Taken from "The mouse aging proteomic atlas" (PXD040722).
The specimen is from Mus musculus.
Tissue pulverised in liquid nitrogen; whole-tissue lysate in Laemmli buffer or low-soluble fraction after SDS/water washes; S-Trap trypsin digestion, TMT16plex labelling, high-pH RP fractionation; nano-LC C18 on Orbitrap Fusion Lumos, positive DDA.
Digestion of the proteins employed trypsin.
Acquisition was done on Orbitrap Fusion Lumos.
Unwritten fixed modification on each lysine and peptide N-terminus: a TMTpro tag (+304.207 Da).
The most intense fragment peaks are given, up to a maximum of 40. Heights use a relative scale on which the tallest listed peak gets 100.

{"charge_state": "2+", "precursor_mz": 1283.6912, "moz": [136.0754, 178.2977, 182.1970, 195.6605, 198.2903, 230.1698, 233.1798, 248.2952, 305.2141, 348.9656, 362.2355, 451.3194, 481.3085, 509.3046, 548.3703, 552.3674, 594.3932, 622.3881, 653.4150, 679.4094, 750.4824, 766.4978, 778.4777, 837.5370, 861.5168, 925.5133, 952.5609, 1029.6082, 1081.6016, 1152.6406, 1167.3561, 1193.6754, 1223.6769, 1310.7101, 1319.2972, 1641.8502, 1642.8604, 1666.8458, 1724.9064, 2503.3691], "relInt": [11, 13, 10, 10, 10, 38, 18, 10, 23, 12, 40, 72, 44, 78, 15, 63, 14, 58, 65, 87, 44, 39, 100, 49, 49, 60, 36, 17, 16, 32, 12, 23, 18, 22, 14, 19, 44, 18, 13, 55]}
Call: GFLGVM[Oxidation]PAYSAAEDALTTK (firm)
Elemental formula: C103[13C]14H186N22[15N]4O35S | Calculated mass: 2565.3646 Da | Bonds covered: 16 of 18 | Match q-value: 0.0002 | From protein: Ketimine reductase mu-crystallin (Crym, O54983) | Species: Mus musculus | Observed mass: 2565.368 Da
Interpreted peaks:
- y1, 451.3194
- y2, 552.3674
- y3, 653.4150
- y4, 766.4978
- y5, 837.5370
- y6, 952.5609
- y7, 1081.6016
- y8, 1152.6406
- y9, 1223.6769
- y10, 1310.7101
- y13, 1641.8502
- b1, 362.2355
- b2, 509.3046
- b3, 622.3881
- b4, 679.4094
- b5, 778.4777
- b6, 925.5133
- y14-CH4SO, 1724.9064
- b6-CH4SO, 861.5168
- b8-CH4SO, 1029.6082
- a2, 481.3085
- a3, 594.3932
- a5, 750.4824
- Y immonium, 136.0754
- cleaved tag, 305.2141